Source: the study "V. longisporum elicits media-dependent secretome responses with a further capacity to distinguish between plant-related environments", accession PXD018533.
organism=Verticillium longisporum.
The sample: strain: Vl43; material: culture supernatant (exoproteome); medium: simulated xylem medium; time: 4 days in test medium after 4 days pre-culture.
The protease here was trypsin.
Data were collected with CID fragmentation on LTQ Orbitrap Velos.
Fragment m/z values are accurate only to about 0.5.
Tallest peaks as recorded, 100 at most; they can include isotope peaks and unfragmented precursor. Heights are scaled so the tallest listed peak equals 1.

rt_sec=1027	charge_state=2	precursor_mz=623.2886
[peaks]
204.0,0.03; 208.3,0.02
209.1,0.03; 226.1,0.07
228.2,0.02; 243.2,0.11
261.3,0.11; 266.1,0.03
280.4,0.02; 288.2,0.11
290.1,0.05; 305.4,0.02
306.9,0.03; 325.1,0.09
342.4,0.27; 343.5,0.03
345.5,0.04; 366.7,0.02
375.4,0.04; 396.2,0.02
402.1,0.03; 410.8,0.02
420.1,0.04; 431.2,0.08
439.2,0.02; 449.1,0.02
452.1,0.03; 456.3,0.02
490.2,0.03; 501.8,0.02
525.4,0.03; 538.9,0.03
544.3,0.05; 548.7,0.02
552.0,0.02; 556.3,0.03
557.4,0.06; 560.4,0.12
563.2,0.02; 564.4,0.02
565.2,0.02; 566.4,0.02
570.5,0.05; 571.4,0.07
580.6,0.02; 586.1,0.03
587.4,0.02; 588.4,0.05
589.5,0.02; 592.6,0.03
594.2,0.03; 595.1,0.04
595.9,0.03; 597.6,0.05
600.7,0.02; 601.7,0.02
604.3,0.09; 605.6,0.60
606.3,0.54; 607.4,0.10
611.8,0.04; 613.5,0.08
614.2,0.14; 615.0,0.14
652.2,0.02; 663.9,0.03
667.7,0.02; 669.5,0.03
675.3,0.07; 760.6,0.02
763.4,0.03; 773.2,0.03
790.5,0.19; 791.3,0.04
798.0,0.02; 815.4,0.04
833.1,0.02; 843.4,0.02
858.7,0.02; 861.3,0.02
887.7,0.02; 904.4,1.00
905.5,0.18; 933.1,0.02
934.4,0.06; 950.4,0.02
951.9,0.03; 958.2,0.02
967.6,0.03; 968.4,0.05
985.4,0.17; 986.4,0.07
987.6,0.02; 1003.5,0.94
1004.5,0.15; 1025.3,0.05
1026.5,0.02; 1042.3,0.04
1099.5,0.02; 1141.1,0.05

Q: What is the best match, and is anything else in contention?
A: NQVNDDEGLGGK - 99%

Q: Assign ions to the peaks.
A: y(9) 904.4; y(10) 1003.5; b(3) 342.4; y(8) 790.5; y(9) M+1 905.5; b(9) 985.4; y(10) M+1 1004.5; prec-H2O(2+) 614.2; y(6) 560.4; b(2) 243.2; y(3) 261.3; b(3)-NH3 325.1; y(5) 431.2; b(5) 571.4; b(2)-NH3 226.1; b(9) M+1 986.4; y(7) 675.3; b(9)-NH3 968.4; b(7) 815.4; y(8) M+1 791.3; b(9)-H2O 967.6; b(4) 456.3; b(11) 1099.5